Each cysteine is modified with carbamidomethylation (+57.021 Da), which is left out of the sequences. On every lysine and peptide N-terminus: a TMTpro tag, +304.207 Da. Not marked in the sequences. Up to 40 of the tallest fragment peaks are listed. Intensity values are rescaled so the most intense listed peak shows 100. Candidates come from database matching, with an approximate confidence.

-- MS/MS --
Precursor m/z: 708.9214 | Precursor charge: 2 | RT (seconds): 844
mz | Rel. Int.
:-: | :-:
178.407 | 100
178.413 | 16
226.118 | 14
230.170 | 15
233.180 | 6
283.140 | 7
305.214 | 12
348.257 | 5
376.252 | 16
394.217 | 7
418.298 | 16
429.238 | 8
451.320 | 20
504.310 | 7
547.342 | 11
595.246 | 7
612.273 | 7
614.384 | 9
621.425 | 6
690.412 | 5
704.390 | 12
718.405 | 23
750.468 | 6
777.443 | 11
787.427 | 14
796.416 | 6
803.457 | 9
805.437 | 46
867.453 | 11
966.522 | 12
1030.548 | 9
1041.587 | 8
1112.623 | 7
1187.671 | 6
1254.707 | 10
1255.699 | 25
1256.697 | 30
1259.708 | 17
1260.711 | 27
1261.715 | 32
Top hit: AQAEVYK (confidence 0.60); AQYEGLK (confidence 0.35)
More than one sequence is compatible with the scan.
Fragment ions, assuming the first: intact tag 305.21, a1 348.26, b1 376.25, y1 451.32, b2 504.31, y2 614.38, b4 704.39, b5 803.46, b6 966.52, y6 1041.59

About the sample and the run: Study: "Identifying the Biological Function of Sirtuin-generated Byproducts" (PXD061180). Sample origin: Homo sapiens. The sample: strain: HCT116; material: cell lysate; extract: soluble fraction after 48-58 °C heat gradient; multiplexed treatments: water control, O-acetyl-ADP-ribose, ADP-ribose, nicotinamide, NAD, AMP (1 mM each). Digest: trypsin. Recorded with HCD fragmentation (instrument: Orbitrap Fusion Lumos).